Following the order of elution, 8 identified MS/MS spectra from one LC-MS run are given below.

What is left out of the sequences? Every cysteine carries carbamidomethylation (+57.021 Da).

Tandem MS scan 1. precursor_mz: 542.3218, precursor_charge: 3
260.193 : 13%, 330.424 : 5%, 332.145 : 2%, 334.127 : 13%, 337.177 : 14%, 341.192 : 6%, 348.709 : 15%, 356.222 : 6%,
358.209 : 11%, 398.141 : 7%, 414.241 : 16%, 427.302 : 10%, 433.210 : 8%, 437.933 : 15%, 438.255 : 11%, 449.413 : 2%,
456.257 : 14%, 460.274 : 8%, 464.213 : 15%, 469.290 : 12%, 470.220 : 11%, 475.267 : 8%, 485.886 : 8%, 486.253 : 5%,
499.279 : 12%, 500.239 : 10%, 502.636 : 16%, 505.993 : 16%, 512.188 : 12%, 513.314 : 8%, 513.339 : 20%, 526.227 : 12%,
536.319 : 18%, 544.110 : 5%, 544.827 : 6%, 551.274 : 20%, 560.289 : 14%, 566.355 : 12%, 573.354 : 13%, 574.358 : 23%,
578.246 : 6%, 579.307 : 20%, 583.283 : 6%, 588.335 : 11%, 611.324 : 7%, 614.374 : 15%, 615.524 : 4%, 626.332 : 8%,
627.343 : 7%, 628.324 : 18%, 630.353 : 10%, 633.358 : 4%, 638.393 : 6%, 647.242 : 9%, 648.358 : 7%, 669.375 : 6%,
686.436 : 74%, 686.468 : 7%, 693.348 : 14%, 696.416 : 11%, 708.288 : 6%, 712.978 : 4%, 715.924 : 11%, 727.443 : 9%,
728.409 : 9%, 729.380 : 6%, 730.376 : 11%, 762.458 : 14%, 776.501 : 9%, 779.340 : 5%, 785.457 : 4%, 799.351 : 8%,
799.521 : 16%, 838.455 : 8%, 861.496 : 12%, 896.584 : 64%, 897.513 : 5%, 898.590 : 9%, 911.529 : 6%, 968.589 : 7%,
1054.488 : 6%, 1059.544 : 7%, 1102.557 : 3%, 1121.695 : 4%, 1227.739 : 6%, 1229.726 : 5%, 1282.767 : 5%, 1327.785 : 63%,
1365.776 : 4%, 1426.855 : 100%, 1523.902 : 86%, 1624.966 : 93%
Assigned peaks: y2 (260.193), y4 (460.274), b5 (486.253), p-H2O 3+ (536.319), PIILE internal (566.355), y5 (573.354), b6-H2O (583.283), y6 (686.436), b7 (729.380), y14 2+ (762.458), y7 (799.521), y8 (896.584), y10-H2O (1121.695), y12 (1327.785), b13 (1365.776), y13 (1426.855), y14 (1523.902)
Potential peptides: {"TPVTSDKPIILEAIK": "secure, 99%"}

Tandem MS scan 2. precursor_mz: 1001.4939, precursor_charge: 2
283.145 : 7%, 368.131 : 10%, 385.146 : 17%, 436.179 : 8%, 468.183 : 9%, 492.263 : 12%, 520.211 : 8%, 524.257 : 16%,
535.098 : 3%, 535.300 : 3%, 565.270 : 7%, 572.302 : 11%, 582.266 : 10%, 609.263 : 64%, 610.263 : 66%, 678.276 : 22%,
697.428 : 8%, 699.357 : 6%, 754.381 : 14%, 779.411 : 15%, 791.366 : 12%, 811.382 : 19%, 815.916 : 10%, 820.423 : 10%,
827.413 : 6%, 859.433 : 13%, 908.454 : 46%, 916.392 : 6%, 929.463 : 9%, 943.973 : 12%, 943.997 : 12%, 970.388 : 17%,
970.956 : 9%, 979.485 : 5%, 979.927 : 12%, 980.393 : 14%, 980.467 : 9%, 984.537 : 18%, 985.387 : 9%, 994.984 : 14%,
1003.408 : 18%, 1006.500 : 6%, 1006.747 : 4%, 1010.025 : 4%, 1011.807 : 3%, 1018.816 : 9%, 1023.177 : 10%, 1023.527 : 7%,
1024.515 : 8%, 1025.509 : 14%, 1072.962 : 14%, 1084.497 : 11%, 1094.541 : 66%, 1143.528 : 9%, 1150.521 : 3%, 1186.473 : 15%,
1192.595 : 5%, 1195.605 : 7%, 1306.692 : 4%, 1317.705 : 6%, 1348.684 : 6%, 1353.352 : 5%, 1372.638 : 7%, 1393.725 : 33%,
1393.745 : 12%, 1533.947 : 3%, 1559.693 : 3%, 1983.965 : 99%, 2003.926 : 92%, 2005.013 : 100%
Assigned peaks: y4 (492.263), b5 (609.263), b7-H2O (791.366), b8 (908.454), y17 2+ (943.973), b9 (979.485), y10 (1094.541), b11 (1192.595), y12 (1306.692), y13 (1393.725)
Potential peptides: {"DHDQISIVANVGNFSMVR": "probable, 90%"}

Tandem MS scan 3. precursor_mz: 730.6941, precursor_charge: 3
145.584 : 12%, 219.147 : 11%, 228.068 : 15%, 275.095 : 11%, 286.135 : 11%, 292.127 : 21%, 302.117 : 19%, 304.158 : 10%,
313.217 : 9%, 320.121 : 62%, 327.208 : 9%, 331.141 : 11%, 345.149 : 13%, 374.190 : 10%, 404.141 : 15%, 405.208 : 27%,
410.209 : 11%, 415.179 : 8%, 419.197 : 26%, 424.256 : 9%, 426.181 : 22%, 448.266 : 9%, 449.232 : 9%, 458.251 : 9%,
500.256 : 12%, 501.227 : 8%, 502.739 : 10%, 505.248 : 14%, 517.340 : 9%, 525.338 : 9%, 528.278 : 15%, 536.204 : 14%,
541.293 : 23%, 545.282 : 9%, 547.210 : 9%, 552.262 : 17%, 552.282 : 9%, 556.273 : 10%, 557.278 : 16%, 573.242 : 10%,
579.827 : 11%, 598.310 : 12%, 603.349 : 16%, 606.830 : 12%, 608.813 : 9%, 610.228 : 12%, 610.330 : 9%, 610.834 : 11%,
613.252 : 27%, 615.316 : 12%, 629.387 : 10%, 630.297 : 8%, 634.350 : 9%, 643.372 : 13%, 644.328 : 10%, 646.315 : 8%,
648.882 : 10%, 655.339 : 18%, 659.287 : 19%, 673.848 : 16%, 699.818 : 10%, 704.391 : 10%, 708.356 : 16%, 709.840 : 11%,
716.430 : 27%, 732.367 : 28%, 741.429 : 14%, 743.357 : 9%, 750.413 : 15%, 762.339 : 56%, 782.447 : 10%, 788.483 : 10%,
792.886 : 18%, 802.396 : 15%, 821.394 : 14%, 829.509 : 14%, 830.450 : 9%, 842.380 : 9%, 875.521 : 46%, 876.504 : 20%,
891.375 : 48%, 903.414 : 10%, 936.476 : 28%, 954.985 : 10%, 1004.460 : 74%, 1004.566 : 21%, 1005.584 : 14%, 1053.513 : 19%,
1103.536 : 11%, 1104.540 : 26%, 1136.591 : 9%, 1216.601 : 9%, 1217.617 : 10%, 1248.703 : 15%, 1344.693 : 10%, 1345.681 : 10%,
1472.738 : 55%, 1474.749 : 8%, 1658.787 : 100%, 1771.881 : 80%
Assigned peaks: a3 (292.127), b3-H2O (302.117), b3 (320.121), b4 (419.197), y8 2+ (502.739), y9 2+ (552.262), y10 2+ (608.813), y5-NH3 (630.297), y11 2+ (644.328), y13 2+ (708.356), y6 (762.339), y15-NH3 2+ (792.886), y16-NH3 2+ (821.394), y7 (891.375), b10 (903.414), y8 (1004.460), y9 (1103.536), y10 (1216.601), y12 (1344.693), y14 (1472.738), y16 (1658.787), y17 (1771.881)
Potential peptides: {"DGFVLGEGAGALVLEDYEHAK": "secure, 99%"}

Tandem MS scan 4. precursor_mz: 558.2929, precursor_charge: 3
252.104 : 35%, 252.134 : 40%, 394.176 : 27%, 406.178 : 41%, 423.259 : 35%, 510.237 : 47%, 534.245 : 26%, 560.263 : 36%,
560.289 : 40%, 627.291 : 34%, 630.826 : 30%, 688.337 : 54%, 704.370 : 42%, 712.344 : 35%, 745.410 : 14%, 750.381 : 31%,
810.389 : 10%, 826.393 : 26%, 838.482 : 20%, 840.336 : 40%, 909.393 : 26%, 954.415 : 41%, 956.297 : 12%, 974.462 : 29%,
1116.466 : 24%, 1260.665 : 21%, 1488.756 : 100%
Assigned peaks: y3 (423.259), b9-H2O 2+ (560.263), y9 2+ (630.826), y10 2+ (688.337), b8 (974.462), y9 (1260.665), y11 (1488.756)
Potential peptides: {"AIIDYFNHYLYLK": "probable, 90%"}

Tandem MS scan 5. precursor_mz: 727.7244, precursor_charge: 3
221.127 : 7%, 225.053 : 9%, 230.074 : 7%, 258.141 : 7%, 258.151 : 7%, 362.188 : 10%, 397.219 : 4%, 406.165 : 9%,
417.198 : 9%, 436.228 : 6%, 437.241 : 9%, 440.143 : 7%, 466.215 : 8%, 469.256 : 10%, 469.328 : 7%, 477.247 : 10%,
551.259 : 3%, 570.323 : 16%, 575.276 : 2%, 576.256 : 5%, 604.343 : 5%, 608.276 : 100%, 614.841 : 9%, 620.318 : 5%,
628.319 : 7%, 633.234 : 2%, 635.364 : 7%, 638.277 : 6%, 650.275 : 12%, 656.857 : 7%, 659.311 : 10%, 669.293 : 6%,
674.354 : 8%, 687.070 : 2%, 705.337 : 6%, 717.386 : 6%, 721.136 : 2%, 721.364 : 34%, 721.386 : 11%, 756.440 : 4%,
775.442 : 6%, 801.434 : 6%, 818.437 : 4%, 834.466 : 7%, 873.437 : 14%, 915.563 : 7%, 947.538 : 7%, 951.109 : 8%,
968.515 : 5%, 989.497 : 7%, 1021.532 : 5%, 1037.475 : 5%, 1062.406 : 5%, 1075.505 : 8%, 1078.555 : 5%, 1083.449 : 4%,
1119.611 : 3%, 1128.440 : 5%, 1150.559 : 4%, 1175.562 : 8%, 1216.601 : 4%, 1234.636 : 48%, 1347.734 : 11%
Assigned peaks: a2 (221.127), TSLD internal (417.198), y3 (436.228), y4 (551.259), b5 (604.343), y5 (608.276), b12 2+ (674.354), y6 (721.364), b7 (818.437), y8 (947.538), b9-NH3 (989.497), b10 (1119.611), b11-H2O (1216.601), b11 (1234.636), b12 (1347.734)
Potential peptides: {"TFLKNDVTSLDIILGDNFR": "secure, 99%"}

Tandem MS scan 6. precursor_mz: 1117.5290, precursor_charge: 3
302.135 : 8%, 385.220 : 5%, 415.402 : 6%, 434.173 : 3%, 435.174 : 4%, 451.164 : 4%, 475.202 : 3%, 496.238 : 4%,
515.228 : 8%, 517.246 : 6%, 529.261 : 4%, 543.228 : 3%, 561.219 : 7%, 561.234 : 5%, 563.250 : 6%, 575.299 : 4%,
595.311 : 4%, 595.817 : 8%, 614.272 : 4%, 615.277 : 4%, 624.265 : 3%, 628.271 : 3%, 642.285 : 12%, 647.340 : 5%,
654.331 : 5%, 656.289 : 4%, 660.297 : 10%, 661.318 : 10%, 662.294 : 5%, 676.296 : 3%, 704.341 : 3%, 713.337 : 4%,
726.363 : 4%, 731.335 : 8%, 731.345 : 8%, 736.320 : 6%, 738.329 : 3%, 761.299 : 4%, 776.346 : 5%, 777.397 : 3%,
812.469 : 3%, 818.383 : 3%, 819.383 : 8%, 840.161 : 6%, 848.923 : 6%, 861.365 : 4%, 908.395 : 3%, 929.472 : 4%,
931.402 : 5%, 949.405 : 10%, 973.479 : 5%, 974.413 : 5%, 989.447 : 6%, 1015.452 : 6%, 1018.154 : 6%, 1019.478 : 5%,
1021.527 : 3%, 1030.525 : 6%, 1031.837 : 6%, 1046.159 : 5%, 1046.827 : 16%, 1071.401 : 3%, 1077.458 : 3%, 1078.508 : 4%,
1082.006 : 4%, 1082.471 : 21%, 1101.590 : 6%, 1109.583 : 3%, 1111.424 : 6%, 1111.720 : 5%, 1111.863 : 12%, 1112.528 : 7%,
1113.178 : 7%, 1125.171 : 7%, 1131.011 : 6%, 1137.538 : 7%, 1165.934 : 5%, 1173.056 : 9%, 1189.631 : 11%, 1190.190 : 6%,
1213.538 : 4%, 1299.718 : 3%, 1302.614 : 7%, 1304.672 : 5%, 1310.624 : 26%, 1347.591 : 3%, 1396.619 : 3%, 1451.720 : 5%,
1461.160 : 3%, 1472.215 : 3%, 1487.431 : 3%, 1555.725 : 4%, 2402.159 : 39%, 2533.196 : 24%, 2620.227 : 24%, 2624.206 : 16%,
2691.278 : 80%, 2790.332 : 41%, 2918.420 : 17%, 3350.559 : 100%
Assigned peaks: b3 (302.135), b5-H2O (543.228), b5 (561.234), y11 2+ (595.311), b6-H2O (642.285), b6 (660.297), b7-H2O (713.337), y13 2+ (726.363), b7 (731.335), b8 (818.383), y16 2+ (929.472), b9-H2O (931.402), b9 (949.405), b19-NH3 2+ (1015.452), y9 (1021.527), y29 3+ (1046.159), b11 (1077.458), p-NH3 3+ (1111.863), y20 2+ (1137.538), y21 2+ (1173.056), y11 (1189.631), y12 (1304.672), y24 2+ (1310.624), b26 2+ (1396.619), y13 (1451.720), b27 2+ (1461.160), y22 (2402.159), y23 (2533.196), y24 (2620.227), y25 (2691.278), y26 (2790.332), y27 (2918.420), p (3350.559)
Potential peptides: {"DVSMQVASMGADTLSYKDFDPAFVESELAAR": "secure, 99%"}

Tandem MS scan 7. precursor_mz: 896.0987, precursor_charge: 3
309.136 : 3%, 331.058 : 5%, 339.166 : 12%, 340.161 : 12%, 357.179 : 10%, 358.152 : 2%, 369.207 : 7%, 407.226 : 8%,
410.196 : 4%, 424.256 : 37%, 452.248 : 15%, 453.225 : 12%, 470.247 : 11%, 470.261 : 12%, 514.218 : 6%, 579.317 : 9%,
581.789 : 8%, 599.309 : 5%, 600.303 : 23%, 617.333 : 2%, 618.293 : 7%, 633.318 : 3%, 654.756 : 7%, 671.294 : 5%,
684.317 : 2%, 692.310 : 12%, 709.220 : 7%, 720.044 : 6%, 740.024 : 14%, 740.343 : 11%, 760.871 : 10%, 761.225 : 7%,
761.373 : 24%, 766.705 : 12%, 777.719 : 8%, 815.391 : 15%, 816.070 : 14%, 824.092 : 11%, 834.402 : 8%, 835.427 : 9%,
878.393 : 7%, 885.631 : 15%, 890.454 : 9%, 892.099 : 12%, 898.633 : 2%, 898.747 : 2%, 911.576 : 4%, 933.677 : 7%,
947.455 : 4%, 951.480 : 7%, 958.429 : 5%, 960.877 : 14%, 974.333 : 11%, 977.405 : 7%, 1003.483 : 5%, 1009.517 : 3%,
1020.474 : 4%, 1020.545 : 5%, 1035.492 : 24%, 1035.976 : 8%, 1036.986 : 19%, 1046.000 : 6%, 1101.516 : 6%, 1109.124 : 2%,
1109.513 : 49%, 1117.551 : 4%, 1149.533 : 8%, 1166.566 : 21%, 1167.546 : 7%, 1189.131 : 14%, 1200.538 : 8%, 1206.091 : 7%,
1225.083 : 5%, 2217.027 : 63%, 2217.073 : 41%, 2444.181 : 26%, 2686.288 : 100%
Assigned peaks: b3-H2O (339.166), b3 (357.179), b4-H2O (452.248), b4 (470.261), y5-H2O (579.317), b5-H2O (599.309), b5-NH3 (600.303), b5 (617.333), y13 2+ (760.871), y20 3+ (815.391), y14 2+ (834.402), y9 (1009.517), y17 2+ (1035.492), b17-NH3 2+ (1036.986), b9-NH3 (1149.533), b9 (1166.566), y18 (2217.027), y20 (2444.181), p (2686.288)
Potential peptides: {"ELNIFCEIFPYNHIPSDLSSYK": "probable, 90%"}

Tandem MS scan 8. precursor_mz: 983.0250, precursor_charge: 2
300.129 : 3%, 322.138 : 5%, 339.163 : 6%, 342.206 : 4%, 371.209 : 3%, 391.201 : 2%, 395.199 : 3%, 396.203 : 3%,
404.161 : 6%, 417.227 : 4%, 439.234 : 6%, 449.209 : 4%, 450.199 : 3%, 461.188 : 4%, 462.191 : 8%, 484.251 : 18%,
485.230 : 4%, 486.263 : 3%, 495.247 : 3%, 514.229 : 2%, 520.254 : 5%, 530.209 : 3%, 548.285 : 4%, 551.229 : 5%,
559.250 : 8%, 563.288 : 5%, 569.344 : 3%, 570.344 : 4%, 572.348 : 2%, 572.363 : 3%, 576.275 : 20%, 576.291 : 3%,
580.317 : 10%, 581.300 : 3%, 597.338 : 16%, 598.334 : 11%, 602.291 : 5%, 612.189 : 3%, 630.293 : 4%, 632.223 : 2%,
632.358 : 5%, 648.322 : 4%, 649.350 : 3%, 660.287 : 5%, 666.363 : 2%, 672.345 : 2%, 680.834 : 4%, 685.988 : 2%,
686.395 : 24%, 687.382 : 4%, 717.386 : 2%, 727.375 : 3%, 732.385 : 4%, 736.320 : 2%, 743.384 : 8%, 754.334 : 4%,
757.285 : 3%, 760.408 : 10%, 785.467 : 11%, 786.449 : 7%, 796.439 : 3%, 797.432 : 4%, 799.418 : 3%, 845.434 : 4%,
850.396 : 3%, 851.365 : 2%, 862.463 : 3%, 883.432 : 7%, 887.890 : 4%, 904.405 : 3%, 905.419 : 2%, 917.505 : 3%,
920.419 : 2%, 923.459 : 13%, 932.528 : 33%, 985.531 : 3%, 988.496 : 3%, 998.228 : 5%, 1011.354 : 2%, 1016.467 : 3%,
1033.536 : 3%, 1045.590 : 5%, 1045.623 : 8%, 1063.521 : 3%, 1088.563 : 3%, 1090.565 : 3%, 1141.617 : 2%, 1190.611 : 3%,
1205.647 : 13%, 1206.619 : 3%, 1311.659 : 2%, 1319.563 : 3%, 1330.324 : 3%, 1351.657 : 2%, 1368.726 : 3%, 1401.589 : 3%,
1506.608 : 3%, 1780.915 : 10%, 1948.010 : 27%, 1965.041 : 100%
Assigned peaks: GQN internal (300.129), NLY internal (391.201), b5 (484.251), NLYC internal (551.229), a6 (569.344), y5 (572.348), b6-NH3 (580.317), b6 (597.338), y6 (686.395), b7-NH3 (743.384), b7 (760.408), y7 (785.467), y14 2+ (862.463), b8 (920.419), y8 (932.528), b9-NH3 (1016.467), y9 (1045.623), y10 (1205.647), y11-NH3 (1351.657), y11 (1368.726), y15 (1780.915), p (1965.041)
Potential peptides: {"AIGQNLYCIFVNNGLLR": "secure, 99%"}

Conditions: Sample from Flavobacterium johnsoniae. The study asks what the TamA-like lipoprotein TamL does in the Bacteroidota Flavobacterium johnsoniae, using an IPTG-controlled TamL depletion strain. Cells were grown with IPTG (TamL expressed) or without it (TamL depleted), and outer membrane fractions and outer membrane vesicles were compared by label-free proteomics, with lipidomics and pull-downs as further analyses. Conditions of this sample: medium: CYE medium. The digestion used trypsin. Spectra were acquired on timsTOF Pro.